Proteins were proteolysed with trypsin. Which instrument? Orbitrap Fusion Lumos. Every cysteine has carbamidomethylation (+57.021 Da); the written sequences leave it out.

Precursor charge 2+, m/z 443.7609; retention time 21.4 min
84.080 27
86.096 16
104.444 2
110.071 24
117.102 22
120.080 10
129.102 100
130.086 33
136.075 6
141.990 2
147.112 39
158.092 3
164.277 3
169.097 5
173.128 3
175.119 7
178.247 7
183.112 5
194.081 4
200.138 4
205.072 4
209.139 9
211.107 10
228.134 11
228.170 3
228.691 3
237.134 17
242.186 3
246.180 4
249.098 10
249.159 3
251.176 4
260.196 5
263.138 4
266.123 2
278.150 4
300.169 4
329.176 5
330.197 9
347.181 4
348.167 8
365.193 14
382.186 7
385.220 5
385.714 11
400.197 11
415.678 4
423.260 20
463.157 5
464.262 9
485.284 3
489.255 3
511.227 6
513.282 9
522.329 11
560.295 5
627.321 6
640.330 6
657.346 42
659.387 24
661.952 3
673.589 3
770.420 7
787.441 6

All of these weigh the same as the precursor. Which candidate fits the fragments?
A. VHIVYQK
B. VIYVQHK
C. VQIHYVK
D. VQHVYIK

Answer: D

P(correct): 0.99
Matched peaks: y1 (147.112), y2 (260.196), y3 (423.260), y4 (522.329), y5 (659.387), y5(2+) (330.197), y6 (787.441), b2 (228.134), b3 (365.193), b4 (464.262), b5 (627.321), y1-H2O (129.102), y1-NH3 (130.086), y2-H2O (242.186), y6-NH3 (770.420), y6-NH3(2+) (385.714), b2-NH3 (211.107), b3-H2O (347.181), b3-NH3 (348.167), a2 (200.138), int(HV-CO) (209.139), int(HV) (237.134), int(VY) (263.138), int(QH) (266.123), int(HVY) (400.197), int(HVYI) (513.282), imm. K-NH3 (84.080), imm. L/I (86.096), imm. H (110.071), imm. Y (136.075)